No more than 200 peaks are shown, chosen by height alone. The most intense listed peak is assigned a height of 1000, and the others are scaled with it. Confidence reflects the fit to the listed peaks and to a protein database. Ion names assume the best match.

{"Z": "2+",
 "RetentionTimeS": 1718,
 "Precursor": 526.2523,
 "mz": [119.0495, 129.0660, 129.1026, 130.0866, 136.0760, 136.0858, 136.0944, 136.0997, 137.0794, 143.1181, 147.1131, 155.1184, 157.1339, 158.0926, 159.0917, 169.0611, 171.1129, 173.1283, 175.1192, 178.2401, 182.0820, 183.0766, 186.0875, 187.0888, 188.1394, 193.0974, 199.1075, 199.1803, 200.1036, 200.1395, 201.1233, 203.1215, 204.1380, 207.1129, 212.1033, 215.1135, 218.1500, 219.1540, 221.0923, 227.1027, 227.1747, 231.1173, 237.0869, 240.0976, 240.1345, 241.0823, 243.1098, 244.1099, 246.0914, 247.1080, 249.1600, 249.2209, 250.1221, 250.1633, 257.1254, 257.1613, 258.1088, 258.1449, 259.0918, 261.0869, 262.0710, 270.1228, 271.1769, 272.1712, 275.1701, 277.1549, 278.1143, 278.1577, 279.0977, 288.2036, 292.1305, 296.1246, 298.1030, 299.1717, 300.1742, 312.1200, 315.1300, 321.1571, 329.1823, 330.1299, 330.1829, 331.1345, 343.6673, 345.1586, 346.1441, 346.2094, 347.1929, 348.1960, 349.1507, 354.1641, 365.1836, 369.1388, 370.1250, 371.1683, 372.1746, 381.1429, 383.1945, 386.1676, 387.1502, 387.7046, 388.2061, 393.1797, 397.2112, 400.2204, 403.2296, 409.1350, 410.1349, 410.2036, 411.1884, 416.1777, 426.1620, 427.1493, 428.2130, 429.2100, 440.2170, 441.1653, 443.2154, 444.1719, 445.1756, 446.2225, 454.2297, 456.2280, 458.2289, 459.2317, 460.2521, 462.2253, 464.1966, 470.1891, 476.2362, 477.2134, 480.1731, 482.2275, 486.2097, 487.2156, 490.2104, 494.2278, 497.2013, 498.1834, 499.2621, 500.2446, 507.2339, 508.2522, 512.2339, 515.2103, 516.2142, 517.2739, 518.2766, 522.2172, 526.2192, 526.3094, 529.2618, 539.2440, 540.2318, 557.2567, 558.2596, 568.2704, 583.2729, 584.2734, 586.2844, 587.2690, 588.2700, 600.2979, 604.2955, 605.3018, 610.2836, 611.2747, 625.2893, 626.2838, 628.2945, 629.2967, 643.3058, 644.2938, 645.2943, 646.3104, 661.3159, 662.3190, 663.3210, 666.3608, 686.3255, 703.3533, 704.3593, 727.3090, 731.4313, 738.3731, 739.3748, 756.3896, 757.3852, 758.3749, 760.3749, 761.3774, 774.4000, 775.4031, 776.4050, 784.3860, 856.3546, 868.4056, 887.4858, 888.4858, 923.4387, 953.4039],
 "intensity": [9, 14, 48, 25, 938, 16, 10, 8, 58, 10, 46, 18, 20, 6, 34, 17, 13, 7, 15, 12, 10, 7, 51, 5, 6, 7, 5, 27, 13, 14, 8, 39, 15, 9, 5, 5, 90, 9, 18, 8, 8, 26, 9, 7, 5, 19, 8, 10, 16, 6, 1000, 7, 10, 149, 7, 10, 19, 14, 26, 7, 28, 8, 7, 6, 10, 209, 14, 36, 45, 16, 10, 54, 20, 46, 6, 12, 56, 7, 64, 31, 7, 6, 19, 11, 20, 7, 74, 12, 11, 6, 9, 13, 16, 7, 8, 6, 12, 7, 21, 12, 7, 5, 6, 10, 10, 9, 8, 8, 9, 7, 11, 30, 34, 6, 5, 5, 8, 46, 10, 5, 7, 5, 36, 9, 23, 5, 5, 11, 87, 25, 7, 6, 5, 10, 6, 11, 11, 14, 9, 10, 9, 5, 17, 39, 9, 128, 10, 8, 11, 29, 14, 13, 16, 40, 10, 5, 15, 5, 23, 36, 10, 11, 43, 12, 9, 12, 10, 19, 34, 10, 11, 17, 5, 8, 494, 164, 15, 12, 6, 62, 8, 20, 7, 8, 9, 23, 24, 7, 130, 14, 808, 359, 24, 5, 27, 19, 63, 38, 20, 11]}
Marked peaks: y1 147.1131, y2 275.1701, y3 346.2094, y4 403.2296, y5 460.2521, y6 517.2739, y7 703.3533, y8 760.3749, y9 923.4387, y9 2+ 462.2253, b2 129.0660, b3 292.1305, b4 349.1507, y1-H2O 129.1026, y1-NH3 130.0866, y2-H2O 257.1613, y2-NH3 258.1449, y3-NH3 329.1823, y6-NH3 500.2446, y7-NH3 686.3255, y7-NH3 2+ 343.6673, y8-NH3 2+ 372.1746, a4 321.1571, int. GGA 186.0875, int. GGGA 243.1098, int. GAQ 257.1254, int. YGWG 464.1966, imm Y 136.0760, imm W 159.0917, int. GGA iso1 187.0888, y3-NH3 iso1 330.1829, y6 iso1 518.2766, y7 iso1 704.3593, y8 iso1 761.3774
Potential peptides:
1) GAYGWGGGAQK, 95%
Monoisotopic mass: 1050.4883 Da
Mass error: +1.7 ppm
Measured neutral mass: 1050.490 Da
Stretches of unproven order: G1-A2

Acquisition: The origin of the sample is Moorella thermoacetica ATCC 39073. Digestion was done with trypsin. Instrument = Orbitrap Fusion Lumos; fragmentation = HCD.